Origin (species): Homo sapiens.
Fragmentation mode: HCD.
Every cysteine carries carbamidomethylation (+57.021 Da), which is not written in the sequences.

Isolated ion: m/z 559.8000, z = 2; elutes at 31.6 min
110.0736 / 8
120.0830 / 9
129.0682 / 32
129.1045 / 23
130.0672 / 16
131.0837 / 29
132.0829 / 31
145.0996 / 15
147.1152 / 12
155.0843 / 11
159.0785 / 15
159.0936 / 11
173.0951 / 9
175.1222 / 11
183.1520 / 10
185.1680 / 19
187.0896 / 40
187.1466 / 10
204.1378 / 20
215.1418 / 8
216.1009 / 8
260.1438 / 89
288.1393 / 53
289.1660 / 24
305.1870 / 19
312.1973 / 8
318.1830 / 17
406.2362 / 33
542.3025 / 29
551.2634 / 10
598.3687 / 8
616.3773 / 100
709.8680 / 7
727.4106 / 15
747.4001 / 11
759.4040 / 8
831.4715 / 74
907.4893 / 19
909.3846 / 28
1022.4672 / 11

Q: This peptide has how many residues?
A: Residue count: 10.

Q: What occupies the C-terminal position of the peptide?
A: The residue is lysine (K).

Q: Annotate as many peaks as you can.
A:
y1-H2O	129.1045
int TG-CO	131.0837
y1	147.1152
int TG	159.0785
imm. W	159.0936
int IT-CO	187.1466
y2	204.1378
int IT	215.1418
int SQ	216.1009
a2	260.1438
b2	288.1393
y3	305.1870
int PIT	312.1973
y4	406.2362
y6-H2O	598.3687
y6	616.3773
y7-NH3	727.4106
y8	831.4715

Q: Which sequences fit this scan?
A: TWSQPITTGK
Posterior probability: 0.99
Also possible: nothing close

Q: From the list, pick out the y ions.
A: y1, y2, y3, y4, y6 and y8.

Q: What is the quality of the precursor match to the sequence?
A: +7.7 ppm, based on a calculated m/z of 559.7957.